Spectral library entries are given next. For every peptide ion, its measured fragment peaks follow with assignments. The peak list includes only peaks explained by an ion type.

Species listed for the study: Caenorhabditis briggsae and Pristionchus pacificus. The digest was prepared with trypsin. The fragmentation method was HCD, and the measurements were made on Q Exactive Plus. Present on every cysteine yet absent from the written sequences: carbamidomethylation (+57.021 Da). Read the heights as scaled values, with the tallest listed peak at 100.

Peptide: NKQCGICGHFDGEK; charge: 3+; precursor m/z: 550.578
120.081 9 imm(F)
129.102 100 y1-H2O
130.086 27 y1-NH3
133.043 16 imm(C(cam))
147.113 44 y1
226.119 35 b2-NH3
243.146 28 b2
333.177 28 y3
371.204 14 b3
395.181 8 y7 2+
475.201 10 y8 2+
512.561 20 y13 3+
528.224 11 b9 2+
544.578 14 parent-H2O 3+
544.903 50 parent-NH3 3+
595.271 16 y5
631.758 17 y11-NH3 2+
640.257 37 y11 2+
659.282 11 b11 2+
695.289 28 y12-H2O 2+
695.788 62 y12-NH3 2+
704.294 18 y12 2+
789.357 28 y7
949.380 23 y8
Estimated confidence: 0.99

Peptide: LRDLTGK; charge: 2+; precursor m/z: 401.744
74.061 21 imm(T)
84.081 83 imm(K-NH3)
86.097 59 imm(L/I)
88.040 3 imm(D)
101.108 9 imm(K)
112.087 4 imm(R-NH3)
129.102 100 y1-H2O
130.086 43 y1-NH3
147.113 64 y1
186.124 20 y2-H2O
187.108 14 y2-NH3
201.124 38 y4-NH3 2+
204.135 44 y2
253.166 7 b2-NH3
270.193 5 b2
305.183 9 y3
385.220 16 b3
392.737 23 parent-H2O 2+
393.234 14 parent-NH3 2+
418.266 8 y4
470.310 3 a4
498.307 9 b4
533.293 5 y5
571.358 5 a5
581.341 6 b5-H2O
599.352 21 b5
628.380 4 a6
638.363 6 b6-H2O
656.375 36 b6
Estimated confidence: 0.99